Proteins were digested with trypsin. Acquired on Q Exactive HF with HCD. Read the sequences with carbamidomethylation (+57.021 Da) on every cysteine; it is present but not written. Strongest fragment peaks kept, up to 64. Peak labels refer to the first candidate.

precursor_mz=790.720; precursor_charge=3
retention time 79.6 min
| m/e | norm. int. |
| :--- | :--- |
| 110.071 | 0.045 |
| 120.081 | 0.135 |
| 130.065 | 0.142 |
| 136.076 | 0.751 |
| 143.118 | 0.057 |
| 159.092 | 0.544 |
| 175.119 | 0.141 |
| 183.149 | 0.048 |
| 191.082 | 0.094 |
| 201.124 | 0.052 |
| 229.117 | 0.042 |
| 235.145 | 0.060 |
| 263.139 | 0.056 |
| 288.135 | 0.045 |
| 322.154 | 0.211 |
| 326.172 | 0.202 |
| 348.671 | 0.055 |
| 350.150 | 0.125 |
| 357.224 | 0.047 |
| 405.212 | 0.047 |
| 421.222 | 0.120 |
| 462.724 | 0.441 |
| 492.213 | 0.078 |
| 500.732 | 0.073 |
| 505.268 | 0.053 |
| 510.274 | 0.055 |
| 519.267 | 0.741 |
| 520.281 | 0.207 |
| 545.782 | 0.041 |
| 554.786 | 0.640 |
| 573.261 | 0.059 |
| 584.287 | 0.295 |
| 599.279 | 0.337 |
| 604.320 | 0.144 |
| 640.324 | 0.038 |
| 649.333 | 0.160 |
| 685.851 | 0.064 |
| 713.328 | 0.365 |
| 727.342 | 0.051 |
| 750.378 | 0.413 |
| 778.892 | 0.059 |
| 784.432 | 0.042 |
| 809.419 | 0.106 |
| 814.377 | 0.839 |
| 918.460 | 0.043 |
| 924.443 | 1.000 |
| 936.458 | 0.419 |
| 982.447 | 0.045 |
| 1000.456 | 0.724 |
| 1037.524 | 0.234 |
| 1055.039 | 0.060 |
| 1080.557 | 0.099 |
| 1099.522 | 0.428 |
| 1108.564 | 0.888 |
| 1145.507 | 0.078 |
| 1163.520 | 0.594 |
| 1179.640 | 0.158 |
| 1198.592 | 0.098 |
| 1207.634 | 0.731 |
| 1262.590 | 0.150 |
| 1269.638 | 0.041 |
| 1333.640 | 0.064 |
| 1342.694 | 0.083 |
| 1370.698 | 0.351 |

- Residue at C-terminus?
  That is arginine (R).

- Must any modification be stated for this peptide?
  Yes, the peptide has oxidation on M18.

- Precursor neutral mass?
  2369.138 Da, which is the difference m/z − 1.00728 multiplied by 3.

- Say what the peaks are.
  {"175.119": "y1", "322.154": "y2", "421.222": "y3", "584.287": "y4", "713.328": "y5", "814.377": "y6", "1000.456": "y7", "500.732": "y7^2+", "1163.520": "y8", "1262.590": "y9", "599.279": "b5", "348.671": "b6^2+", "809.419": "b7", "405.212": "b7^2+", "924.443": "b8", "462.724": "b8^2+", "1037.524": "b9", "519.267": "b9^2+", "1108.564": "b10", "554.786": "b10^2+", "1207.634": "b11", "604.320": "b11^2+", "1370.698": "b12", "685.851": "b12^2+", "778.892": "b13^2+", "357.224": "y3-CH4SO", "649.333": "y5-CH4SO", "750.378": "y6-CH4SO", "936.458": "y7-CH4SO", "982.447": "y7-H2O", "1099.522": "y8-CH4SO", "1145.507": "y8-H2O", "573.261": "y8-H2O^2+", "1198.592": "y9-CH4SO", "545.782": "b10-H2O^2+", "1179.640": "a11", "1342.694": "a12", "201.124": "int LD-CO", "229.117": "int LD", "235.145": "int VY-CO", "263.139": "int VY", "288.135": "int WT", "326.172": "int PLD", "350.150": "int YW", "136.076": "Y immonium", "159.092": "W immonium"}

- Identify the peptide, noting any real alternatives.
  DRPTEPLDLAVYWTEYVM[Oxidation]R (confidence 0.99)

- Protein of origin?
  glucuronosyltransferase (LOC118311775, A0A8D3ANA1), residues 494 to 512; number of other genes with the same peptide: 2.

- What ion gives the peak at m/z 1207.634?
  The ion b11 accounts for m/z 1207.634: the first 11 residues (DRPTEPLDLAV), charge 1+.